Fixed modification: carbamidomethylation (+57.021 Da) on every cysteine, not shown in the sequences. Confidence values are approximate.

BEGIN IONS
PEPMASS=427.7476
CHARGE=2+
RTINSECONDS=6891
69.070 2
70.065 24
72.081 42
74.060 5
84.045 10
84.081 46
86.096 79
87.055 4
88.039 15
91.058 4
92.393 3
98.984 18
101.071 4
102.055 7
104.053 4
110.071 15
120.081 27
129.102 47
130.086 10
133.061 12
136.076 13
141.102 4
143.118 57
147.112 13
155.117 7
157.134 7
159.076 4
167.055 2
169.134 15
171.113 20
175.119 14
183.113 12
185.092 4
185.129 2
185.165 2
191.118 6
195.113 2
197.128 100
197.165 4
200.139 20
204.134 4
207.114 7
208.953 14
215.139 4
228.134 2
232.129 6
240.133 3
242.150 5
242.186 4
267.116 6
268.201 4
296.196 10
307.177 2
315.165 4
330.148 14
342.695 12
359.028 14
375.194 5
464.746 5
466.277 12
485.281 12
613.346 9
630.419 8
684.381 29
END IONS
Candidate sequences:
- AVAFYKR, 0.80
Neutral mass: 853.481 Da
Ions assigned: [(175.119, "y1"), (466.277, "y3"), (613.346, "y4"), (307.177, "y4^2"), (684.381, "y5"), (342.695, "y5^2"), (171.113, "b2"), (242.150, "b3"), (143.118, "a2"), (72.081, "imm V"), (84.081, "imm K-17"), (120.081, "imm F"), (136.076, "imm Y")]

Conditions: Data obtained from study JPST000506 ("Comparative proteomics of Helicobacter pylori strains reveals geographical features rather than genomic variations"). Conditions of this sample: organism: Helicobacter pylori. The peptides result from digestion with trypsin.